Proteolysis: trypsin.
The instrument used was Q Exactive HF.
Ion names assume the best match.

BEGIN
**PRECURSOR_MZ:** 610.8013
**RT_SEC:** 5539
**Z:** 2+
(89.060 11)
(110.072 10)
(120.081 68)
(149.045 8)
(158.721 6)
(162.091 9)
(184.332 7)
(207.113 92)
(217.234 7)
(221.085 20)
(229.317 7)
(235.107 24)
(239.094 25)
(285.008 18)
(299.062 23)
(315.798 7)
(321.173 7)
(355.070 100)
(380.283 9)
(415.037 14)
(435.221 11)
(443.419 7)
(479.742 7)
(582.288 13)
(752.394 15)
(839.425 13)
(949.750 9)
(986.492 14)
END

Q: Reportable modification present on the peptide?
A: No, none.

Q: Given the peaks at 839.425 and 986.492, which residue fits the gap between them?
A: A residue mass of 147.068, that of phenylalanine (F), matches the observed gap of 147.067.

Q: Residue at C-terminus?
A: K (lysine).

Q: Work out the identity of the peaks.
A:
321.173,y3 +SSK
435.221,y5 +GG
582.288,y6 +F
752.394,y8 +GL
839.425,y9 +S
986.492,y10 +F
235.107,b2 +SF
207.113,a2
120.081,imm. F

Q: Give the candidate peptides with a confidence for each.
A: SFFSGLFGGSSK
P(correct): 99%